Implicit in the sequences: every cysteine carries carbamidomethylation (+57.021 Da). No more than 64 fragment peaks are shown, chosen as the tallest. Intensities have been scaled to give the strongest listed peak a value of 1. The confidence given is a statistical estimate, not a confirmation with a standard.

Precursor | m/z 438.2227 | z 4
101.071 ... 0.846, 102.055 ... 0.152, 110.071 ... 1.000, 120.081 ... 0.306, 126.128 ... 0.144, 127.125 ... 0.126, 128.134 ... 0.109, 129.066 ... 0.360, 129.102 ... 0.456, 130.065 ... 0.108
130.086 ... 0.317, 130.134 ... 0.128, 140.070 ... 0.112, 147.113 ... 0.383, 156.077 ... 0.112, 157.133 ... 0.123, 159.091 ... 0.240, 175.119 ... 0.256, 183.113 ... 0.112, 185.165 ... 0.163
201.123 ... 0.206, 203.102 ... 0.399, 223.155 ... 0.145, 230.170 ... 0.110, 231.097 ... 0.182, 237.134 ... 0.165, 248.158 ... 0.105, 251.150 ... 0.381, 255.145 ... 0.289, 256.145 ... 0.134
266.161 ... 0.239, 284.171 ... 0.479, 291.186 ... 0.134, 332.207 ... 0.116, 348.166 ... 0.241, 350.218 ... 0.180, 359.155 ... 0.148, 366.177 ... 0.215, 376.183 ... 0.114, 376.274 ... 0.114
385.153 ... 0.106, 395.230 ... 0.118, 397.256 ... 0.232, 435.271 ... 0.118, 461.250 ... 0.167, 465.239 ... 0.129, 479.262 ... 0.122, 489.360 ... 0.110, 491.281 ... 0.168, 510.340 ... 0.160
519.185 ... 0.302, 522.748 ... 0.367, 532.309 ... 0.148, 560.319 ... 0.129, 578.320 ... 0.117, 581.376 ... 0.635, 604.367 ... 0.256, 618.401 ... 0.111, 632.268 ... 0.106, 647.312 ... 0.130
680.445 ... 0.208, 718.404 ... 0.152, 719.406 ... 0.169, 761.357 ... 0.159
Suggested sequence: GAEVHLVPWNHDFTK (0.99)
Elemental formula: C81H116N22O22 | Monoisotopic mass: 1748.8635 Da | Mass error: -1.0 ppm | Intensity explained: 41% | Bond coverage: 8 of 14 | Protein's organism: Homo sapiens | Residues the ladder does not order: G1-A2, E3-V4, H5-V7, P8-W9, H11-D12
Matched peaks: 101.071 = a2, 102.055 = Imm-E, 110.071 = Imm-H, 120.081 = Imm-F, 129.066 = b2, 129.102 = y1-H2O, 130.086 = y1-NH3, 147.113 = y1, 159.091 = Imm-W, 248.158 = y2, 348.166 = internal-EVH-H2O, 350.218 = internal-VHL, 366.177 = internal-EVH, 395.230 = y3, 465.239 = y11+++, 479.262 = internal-EVHL, 522.748 = y8++, 647.312 = y5, 761.357 = y6
Further peaks fit a co-eluting peptide: TEQCLVALLHK (3+, m/z 437.91): 231.097 = b2, 284.171 = y2, 359.155 = b3, 397.256 = y3, 510.340 = y4, 519.185 = b4, 581.376 = y5, 632.268 = b5, 680.445 = y6

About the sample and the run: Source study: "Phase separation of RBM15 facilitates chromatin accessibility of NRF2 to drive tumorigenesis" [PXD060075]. Derived from Homo sapiens. Sample details: extract: immunoprecipitate, in-gel digest. The peptides come from proteins digested with trypsin. Mass spectrometer Q Exactive, fragmentation HCD.